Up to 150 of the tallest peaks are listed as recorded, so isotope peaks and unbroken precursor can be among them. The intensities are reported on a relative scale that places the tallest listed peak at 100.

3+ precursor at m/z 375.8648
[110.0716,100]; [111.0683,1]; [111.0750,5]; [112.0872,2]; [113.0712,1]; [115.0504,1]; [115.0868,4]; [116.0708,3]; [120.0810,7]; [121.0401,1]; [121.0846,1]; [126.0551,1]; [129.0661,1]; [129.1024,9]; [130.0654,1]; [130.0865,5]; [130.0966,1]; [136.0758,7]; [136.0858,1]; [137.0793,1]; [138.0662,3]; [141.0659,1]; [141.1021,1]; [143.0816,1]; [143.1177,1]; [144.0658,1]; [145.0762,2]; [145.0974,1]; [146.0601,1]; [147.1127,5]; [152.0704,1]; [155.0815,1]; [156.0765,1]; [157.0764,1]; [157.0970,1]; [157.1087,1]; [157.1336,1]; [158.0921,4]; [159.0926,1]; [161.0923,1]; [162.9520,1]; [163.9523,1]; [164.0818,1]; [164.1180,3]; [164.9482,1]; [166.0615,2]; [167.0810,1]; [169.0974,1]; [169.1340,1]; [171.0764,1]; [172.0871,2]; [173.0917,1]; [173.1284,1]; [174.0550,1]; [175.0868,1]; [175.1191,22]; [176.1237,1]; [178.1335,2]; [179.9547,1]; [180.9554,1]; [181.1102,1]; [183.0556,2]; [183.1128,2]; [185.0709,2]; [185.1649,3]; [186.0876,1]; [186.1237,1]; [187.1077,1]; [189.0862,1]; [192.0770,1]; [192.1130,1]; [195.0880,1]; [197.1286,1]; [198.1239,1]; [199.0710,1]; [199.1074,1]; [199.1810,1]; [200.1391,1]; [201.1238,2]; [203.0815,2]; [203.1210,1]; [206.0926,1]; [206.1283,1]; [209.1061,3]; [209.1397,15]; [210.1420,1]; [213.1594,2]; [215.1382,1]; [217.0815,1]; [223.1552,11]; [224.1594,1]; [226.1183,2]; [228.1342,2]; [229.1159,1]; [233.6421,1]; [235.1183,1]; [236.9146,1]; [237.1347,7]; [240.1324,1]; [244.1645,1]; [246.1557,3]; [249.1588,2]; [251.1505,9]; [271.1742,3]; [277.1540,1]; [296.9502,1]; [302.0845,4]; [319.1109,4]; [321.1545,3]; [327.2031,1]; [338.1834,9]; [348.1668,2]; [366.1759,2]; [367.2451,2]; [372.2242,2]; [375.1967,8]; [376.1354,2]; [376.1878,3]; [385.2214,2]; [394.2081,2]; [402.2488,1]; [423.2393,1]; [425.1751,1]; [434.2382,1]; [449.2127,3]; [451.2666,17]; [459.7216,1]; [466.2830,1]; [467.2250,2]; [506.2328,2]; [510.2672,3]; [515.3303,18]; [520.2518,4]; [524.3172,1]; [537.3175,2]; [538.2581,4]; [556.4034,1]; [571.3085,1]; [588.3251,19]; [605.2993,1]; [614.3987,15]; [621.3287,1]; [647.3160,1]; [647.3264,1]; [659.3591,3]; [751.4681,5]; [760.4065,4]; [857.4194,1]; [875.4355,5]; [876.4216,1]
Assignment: HIDTAHLYR
Confidence: firm
Modified residues: none
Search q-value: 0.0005
Neutral mass: 1124.573 Da
Order taken from the database: H1-I2
Fragment assignments: 110.0716 imm H, 111.0750 imm H isotope, 112.0872 imm R-NH3, 136.0758 imm Y, 137.0793 imm Y isotope, 145.0974 int(TA-CO), 155.0815 int(TA-H2O), 157.1087 y1-H2O, 158.0921 y1-NH3, 173.0917 int(TA), 175.1191 y1, 176.1237 y1 isotope, 189.0862 int(DT-CO), 199.0710 int(DT-H2O), 201.1238 int(ID-CO), 217.0815 int(DT), 223.1552 a2, 224.1594 a2 isotope, 229.1159 int(ID), 249.1588 int(LY-CO), 251.1505 b2, 277.1540 int(LY), 321.1545 y2-NH3, 338.1834 y2, 348.1668 b3-H2O, 366.1759 b3, 425.1751 int(DTAH), 434.2382 y3-NH3, 449.2127 b4-H2O, 451.2666 y3, 467.2250 b4, 510.2672 a5, 520.2518 b5-H2O, 538.2581 b5, 588.3251 y4, 659.3591 y5, 760.4065 y6, 857.4194 y7-H2O, 875.4355 y7

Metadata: Species listed for the study: Spodoptera frugiperda and Trichoplusia ni. Conditions of this sample: strain: Sf21; material: cells; extract: tryptic peptides, high pH reversed-phase prefractionated; method: MaxQuant Andromeda peak list, HCD FTMS. The peptides come from proteins digested with trypsin. The peak lists were processed by MaxQuant, which moves fragments of known charge to their 1+ m/z.